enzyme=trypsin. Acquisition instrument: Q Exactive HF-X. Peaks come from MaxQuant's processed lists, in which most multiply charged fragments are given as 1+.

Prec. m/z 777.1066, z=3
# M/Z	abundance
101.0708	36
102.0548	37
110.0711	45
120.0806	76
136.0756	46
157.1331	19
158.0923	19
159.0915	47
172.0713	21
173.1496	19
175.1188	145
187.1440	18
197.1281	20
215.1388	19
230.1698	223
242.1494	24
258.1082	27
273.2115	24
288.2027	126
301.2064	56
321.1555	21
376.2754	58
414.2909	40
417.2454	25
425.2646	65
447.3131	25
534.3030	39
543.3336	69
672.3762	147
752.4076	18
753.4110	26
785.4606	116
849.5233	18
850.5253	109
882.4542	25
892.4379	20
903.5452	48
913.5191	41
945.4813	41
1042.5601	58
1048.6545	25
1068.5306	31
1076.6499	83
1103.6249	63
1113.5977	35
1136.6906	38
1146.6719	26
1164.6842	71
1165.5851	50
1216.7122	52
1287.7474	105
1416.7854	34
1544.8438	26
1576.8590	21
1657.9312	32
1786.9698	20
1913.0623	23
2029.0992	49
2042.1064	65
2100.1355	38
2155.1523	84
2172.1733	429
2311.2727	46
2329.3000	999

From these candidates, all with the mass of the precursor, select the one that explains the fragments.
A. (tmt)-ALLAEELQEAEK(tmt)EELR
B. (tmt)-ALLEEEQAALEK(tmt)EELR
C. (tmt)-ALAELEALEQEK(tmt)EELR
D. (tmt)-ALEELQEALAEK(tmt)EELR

Select D ((tmt)-ALEELQEALAEK(tmt)EELR).

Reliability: high
Fragment matches:
175.1188,y1
288.2027,y2
417.2454,y3
903.5452,y5
1103.6249,y7
1216.7122,y8
1287.7474,y9
1416.7854,y10
1544.8438,y11
1657.9312,y12
1786.9698,y13
2029.0992,y15
301.2064,b1
414.2909,b2
543.3336,b3
672.3762,b4
785.4606,b5
913.5191,b6
1042.5601,b7
1113.5977,b8
1913.0623,b13
2042.1064,b14
158.0923,y1-NH3
273.2115,a1
2329.3000,p
101.0708,Q immonium
102.0548,E immonium
230.1698,whole tag